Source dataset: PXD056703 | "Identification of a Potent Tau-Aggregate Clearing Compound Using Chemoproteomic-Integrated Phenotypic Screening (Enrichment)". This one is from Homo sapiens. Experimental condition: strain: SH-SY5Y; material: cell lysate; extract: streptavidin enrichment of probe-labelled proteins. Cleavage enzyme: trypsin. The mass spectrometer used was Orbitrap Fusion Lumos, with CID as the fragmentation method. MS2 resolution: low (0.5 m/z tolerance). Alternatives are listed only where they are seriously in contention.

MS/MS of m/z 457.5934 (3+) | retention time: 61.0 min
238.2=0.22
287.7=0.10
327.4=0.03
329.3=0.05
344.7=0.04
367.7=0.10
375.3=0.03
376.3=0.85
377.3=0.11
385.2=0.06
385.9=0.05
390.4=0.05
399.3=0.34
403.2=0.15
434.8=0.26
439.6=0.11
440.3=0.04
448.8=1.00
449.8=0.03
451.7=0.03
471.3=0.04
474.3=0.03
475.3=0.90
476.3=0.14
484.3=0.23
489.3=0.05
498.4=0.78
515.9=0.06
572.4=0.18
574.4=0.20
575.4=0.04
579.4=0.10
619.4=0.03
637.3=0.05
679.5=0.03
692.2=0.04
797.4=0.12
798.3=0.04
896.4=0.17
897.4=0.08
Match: SLHDALC(cam)VVK(tmt)
P(correct): 0.70
Precursor neutral mass: 1369.758 Da
Assigned peaks: {"376.3": "y1+ +K(tmt)", "475.3": "y2+ +V", "238.2": "y2++", "574.4": "y3+ +V", "287.7": "y3++", "367.7": "y4++ +C(cam)", "637.3": "b6+", "797.4": "b7+ +C(cam)", "399.3": "b7++", "896.4": "b8+ +V", "448.8": "b8++", "498.4": "b9++ +V", "489.3": "b9-H2O++", "377.3": "y1+ 13C", "476.3": "y2+ 13C", "575.4": "y3+ 13C", "798.3": "b7+ 13C", "897.4": "b8+ 13C"}